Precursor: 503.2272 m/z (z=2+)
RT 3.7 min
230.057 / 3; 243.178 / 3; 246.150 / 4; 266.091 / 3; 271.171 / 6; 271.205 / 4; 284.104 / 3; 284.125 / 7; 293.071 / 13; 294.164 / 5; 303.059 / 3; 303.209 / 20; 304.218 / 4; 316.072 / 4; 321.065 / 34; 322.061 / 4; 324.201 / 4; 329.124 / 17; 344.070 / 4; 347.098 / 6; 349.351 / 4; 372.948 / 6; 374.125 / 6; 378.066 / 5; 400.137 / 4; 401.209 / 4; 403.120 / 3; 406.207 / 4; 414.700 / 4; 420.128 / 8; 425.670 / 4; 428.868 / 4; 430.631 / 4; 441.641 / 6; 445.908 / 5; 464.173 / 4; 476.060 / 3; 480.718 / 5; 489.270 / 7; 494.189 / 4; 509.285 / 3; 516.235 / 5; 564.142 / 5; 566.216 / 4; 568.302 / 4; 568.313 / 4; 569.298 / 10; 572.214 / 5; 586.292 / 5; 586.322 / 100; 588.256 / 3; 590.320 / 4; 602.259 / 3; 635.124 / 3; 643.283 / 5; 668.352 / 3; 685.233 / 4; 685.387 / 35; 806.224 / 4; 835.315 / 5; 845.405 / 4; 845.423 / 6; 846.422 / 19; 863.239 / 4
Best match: C(cam)C(cam)VPADKR 99%
PTMs: carbamidomethylation on C1 and carbamidomethylation on C2
Elemental formula: C39H68N14O13S2
Monoisotopic mass: 1004.4532 Da
Precursor mass error: -13.2 ppm
Intensity explained: 50%
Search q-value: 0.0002
Fragment assignments:
* 303.209 = y(2) +KR
* 489.270 = y(4) +AD
* 586.322 = y(5) +P
* 685.387 = y(6) +V
* 845.423 = y(7) +C(cam)
* 321.065 = b(2) +C(cam)C(cam)
* 420.128 = b(3) +V
* 401.209 = y(3)-17
* 568.313 = y(5)-18
* 569.298 = y(5)-17
* 414.700 = y(7)-17^2
* 685.233 = b(6)-18
* 293.071 = a(2)

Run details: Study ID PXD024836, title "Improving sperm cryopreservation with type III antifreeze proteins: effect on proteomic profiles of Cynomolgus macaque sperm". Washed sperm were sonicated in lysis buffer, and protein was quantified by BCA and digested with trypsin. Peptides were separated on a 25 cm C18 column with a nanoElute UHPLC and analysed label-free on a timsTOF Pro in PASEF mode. Sample details: organism: Macaca fascicularis; material: sperm. Proteins were subjected to digestion with trypsin. MS used: timsTOF Pro.